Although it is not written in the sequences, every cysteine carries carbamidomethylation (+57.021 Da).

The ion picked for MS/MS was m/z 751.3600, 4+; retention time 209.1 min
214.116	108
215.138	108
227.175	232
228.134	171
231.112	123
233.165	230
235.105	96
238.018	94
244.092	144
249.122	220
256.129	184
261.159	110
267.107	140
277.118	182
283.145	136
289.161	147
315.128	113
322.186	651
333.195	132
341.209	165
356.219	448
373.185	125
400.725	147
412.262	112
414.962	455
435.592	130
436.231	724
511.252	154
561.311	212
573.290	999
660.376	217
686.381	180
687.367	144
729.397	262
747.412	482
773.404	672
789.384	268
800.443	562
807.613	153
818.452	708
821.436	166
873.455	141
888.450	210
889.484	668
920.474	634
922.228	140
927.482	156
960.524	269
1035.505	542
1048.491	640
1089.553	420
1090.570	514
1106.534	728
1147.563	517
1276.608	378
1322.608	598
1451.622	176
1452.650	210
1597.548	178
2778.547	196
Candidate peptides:
  ALHPAAVSAAAEFENAESEADFSIHFNR picked at isotope +1	90%
Molecular formula: C132H193N37O44 | Theoretical neutral mass: 3000.4002 Da | Cleavages seen: 17 of 27 | Order taken from the database: A1-H3, P4-A6, F13-E17, S18-E19, N27-R28
Peak annotations: 289.161 [y2+] | 436.231 [y3+] | 573.290 [y4+] | 686.381 [y5+] | 773.404 [y6+] | 920.474 [y7+] | 1035.505 [y8+] | 1106.534 [y9+] | 1322.608 [y11+] | 322.186 [b3+] | 561.311 [b6+] | 660.376 [b7+] | 747.412 [b8+] | 818.452 [b9+] | 889.484 [b10+] | 960.524 [b11+] | 1089.553 [b12+] | 729.397 [b8-H2O+] | 800.443 [b9-H2O+] | 400.725 [b9-H2O++] | 214.116 [internal AAA] | 235.105 [internal FS] | 244.092 [internal EN] | 249.122 [internal EF-CO] | 277.118 [internal EF] | 315.128 [internal ENA]

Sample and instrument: Source organism: Homo sapiens. The sample: material: eutopic endometrial stromal cells; method: SILAC spike-in standard, Q Exactive LC-MS/MS. Cleaved with trypsin. Tandem mass spectra were obtained by HCD.